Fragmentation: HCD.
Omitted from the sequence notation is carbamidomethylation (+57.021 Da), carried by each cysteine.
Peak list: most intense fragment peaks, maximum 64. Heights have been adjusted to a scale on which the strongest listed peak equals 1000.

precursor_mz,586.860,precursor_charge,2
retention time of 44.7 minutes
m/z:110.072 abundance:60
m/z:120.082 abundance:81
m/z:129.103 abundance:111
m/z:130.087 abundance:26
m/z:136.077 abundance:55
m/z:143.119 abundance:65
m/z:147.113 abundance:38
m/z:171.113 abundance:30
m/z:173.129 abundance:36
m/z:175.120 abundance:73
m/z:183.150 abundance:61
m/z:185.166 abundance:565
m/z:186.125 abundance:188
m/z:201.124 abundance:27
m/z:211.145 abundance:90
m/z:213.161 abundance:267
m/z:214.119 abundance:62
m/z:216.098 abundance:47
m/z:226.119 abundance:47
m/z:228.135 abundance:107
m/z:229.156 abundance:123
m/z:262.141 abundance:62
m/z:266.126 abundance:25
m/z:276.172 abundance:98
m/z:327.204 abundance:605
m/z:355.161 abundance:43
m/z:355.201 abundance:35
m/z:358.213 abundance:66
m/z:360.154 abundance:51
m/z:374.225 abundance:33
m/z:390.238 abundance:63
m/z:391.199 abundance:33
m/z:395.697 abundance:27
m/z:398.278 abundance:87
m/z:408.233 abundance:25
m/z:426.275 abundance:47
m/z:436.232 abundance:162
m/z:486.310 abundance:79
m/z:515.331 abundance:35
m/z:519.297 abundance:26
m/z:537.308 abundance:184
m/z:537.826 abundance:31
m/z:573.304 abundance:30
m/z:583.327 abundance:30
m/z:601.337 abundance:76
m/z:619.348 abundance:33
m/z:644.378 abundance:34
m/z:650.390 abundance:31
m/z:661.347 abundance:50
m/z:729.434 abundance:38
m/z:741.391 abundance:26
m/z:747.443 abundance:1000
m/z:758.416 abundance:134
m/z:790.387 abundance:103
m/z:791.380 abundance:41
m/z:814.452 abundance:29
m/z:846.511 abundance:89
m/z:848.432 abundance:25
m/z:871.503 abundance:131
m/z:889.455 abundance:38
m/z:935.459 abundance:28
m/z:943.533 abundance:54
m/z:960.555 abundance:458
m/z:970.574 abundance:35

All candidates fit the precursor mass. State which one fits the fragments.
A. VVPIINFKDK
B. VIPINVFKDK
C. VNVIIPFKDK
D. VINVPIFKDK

D, i.e. VINVPIFKDK.

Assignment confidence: near certain
Fragment assignments: 147.113 (y1), 262.141 (y2), 390.238 (y3), 537.308 (y4), 650.390 (y5), 747.443 (y6), 374.225 (y6^2), 846.511 (y7), 960.555 (y8), 213.161 (b2), 327.204 (b3), 426.275 (b4), 129.103 (y1-H2O), 130.087 (y1-NH3), 519.297 (y4-H2O), 729.434 (y6-H2O), 943.533 (y8-NH3), 185.166 (a2), 398.278 (a4), 183.150 (PI-CO internal), 186.125 (NV-CO internal), 211.145 (PI internal), 214.119 (NV internal), 228.135 (IN internal), 276.172 (FK internal), 358.213 (PIF internal), 391.199 (FKD internal), 486.310 (PIFK internal), 601.337 (PIFKD internal), 120.082 (imm(F))